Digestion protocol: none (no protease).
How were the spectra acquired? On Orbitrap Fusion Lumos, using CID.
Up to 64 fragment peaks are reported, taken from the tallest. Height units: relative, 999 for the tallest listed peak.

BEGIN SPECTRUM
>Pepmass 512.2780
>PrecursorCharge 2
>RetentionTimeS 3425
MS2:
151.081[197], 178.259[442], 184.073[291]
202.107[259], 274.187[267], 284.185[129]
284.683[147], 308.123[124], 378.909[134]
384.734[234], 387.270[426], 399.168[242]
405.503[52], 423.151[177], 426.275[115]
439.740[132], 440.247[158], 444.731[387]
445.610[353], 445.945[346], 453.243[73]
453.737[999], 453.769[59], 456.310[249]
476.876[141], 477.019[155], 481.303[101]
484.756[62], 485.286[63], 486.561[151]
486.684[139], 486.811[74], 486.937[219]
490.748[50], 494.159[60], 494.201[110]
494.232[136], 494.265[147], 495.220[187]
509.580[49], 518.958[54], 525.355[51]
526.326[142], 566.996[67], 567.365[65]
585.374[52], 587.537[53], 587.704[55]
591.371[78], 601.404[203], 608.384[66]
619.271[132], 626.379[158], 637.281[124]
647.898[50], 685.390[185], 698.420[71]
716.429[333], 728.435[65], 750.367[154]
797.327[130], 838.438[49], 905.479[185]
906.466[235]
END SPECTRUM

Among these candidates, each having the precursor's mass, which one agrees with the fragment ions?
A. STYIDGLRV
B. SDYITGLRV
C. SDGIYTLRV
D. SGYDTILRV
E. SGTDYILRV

Chosen: D (SGYDTILRV).

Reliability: 99%
Peak annotations:
mz,ion
274.187,y(2)
308.123,b(3)
387.270,y(3)
423.151,b(4)
440.247,y(7)^2+
444.731,b(8)-H2O^2+
453.737,b(8)^2+
601.404,y(5)
619.271,b(6)-H2O
637.281,b(6)
698.420,y(6)-H2O
716.429,y(6)
750.367,b(7)
906.466,b(8)